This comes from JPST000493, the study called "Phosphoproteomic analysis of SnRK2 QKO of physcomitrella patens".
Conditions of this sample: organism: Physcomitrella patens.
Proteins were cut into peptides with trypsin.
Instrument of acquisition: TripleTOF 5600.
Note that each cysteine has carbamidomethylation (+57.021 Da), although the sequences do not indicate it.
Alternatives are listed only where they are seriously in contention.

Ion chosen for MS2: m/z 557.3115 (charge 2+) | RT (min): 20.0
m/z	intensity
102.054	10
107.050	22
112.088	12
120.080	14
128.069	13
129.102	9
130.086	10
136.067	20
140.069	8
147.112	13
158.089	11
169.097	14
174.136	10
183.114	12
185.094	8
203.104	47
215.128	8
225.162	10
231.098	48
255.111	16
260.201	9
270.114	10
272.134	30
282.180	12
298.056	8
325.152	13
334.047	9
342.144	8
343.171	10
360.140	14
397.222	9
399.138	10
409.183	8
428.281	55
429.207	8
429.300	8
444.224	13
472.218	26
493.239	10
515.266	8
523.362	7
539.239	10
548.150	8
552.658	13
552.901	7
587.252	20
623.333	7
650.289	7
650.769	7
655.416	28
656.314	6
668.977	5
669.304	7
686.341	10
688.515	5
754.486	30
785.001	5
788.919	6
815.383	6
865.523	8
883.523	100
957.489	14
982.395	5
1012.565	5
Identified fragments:
* 147.112 = y1 +K
* 260.201 = y2 +I
* 428.281 = y4 +PA
* 655.416 = y6 +NL
* 754.486 = y7 +V
* 883.523 = y8 +E
* 1012.565 = y9 +E
* 231.098 = b2 +TE
* 360.140 = b3 +E
* 686.341 = b6 +VNL
* 129.102 = y1-H2O
* 130.086 = y1-NH3
* 865.523 = y8-H2O
* 669.304 = b6-NH3
* 203.104 = a2
* 169.097 = internal-PA
* 282.180 = internal-LPA
* 102.054 = immonium E
Candidate: TEEVNLPAIK
Confidence: 0.99
Mods: none; Formula: C49H84N12O17; Calculated monoisotopic mass: 1112.6077 Da; Mass error: +0.6 ppm; Intensity explained: 47%; Bonds covered: 7 of 9; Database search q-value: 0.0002; Precursor neutral mass: 1112.608 Da